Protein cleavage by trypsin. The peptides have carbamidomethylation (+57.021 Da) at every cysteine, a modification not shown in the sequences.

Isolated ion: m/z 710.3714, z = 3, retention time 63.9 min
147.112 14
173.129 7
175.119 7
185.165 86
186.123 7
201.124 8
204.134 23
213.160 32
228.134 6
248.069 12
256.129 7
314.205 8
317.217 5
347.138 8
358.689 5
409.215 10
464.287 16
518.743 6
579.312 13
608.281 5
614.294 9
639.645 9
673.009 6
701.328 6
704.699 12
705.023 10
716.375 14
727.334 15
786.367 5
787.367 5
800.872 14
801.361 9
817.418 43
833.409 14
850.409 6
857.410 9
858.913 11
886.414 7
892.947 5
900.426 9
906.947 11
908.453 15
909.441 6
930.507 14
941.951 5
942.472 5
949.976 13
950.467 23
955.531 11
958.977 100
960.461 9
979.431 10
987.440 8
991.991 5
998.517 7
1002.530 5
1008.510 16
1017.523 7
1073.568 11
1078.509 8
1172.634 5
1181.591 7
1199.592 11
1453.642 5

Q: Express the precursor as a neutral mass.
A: First m/z − 1.00728, then × 3: 2128.092 Da.

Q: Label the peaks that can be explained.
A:
147.112 y1
204.134 y2
317.217 y3
464.287 y4
579.312 y5
716.375 y6
358.689 y6(2+)
817.418 y7
409.215 y7(2+)
930.507 y8
1017.523 y9
858.913 y15(2+)
908.453 y16(2+)
958.977 y17(2+)
1008.510 y18(2+)
213.160 b2
314.205 b3
998.517 b9
1199.592 b11
833.409 b15(2+)
906.947 b16(2+)
991.991 b18(2+)
186.123 y2-H2O
850.409 y15-NH3(2+)
949.976 y17-H2O(2+)
950.467 y17-NH3(2+)
1181.591 b11-H2O
185.165 a2
704.699 precursor-NH3(3+)
173.129 int(VT-CO)
201.124 int(VT)

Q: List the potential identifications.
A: {"LVTVARDENNSITHDFIGK": "confident"}

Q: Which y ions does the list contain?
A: y1, y2, y3, y4, y5, y6, y7, y8, y9, y15, y16, y17 and y18.

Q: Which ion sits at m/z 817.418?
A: The signal at m/z 817.418 corresponds to y7, namely the last 7 residues (THDFIGK), charge 1+.

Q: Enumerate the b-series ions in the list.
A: b2, b3, b9, b11, b15, b16 and b18.